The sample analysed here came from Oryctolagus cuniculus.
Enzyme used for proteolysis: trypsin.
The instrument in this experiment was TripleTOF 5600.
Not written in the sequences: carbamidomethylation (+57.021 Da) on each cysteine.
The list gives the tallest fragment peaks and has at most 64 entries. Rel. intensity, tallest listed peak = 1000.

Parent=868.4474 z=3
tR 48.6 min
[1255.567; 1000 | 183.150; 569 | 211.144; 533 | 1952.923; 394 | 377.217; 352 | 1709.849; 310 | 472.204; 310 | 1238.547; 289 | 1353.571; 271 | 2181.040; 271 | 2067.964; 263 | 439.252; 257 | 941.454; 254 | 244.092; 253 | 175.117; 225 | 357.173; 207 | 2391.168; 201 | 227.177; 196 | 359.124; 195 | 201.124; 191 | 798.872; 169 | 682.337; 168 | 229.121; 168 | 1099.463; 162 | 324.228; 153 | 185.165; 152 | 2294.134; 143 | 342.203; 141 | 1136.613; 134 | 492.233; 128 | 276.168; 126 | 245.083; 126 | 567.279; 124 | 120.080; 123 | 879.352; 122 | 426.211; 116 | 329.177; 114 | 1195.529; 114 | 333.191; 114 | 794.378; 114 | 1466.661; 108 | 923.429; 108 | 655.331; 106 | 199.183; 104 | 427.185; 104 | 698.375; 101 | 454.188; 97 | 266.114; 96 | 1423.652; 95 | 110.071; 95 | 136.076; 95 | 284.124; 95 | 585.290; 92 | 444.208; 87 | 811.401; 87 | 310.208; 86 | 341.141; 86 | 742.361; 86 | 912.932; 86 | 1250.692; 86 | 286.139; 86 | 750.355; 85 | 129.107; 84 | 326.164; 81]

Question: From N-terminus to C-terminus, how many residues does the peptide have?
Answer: It has 24 residues.

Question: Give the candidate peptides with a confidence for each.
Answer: LVPLLDAGDIIIDGGNSEYRDTTR (0.99)

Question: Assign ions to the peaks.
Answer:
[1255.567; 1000 y11 | 183.150; 569 internal-PL-CO | 211.144; 533 internal-PL | 1952.923; 394 y18 | 377.217; 352 y3 | 1709.849; 310 y15 | 472.204; 310 none | 1238.547; 289 y11-NH3 | 1353.571; 271 y12-NH3 | 2181.040; 271 y20 | 2067.964; 263 y19 | 439.252; 257 internal-PLLD | 941.454; 254 y17²⁺ | 244.092; 253 internal-DAG | 175.117; 225 y1 | 357.173; 207 internal-LDAG | 2391.168; 201 y22 | 227.177; 196 none | 359.124; 195 none | 201.124; 191 none | 798.872; 169 y14²⁺ | 682.337; 168 none | 229.121; 168 none | 1099.463; 162 none | 324.228; 153 internal-PLL | 185.165; 152 a2 | 2294.134; 143 y21 | 342.203; 141 internal-LLD | 1136.613; 134 none | 492.233; 128 y4 | 276.168; 126 y2 | 245.083; 126 none | 567.279; 124 none | 120.080; 123 none | 879.352; 122 none | 426.211; 116 none | 329.177; 114 none | 1195.529; 114 none | 333.191; 114 none | 794.378; 114 y6-NH3 | 1466.661; 108 y13-NH3 | 923.429; 108 y7-NH3 | 655.331; 106 none | 199.183; 104 none | 427.185; 104 none | 698.375; 101 none | 454.188; 97 none | 266.114; 96 none | 1423.652; 95 none | 110.071; 95 none | 136.076; 95 imm. Y | 284.124; 95 none | 585.290; 92 none | 444.208; 87 none | 811.401; 87 y6 | 310.208; 86 b3 | 341.141; 86 none | 742.361; 86 none | 912.932; 86 y16²⁺ | 1250.692; 86 none | 286.139; 86 internal-GDI | 750.355; 85 none | 129.107; 84 none | 326.164; 81 none]

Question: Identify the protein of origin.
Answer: 6-phosphogluconate dehydrogenase, decarboxylating (PGD, G1T7Z0), residues 88 to 111.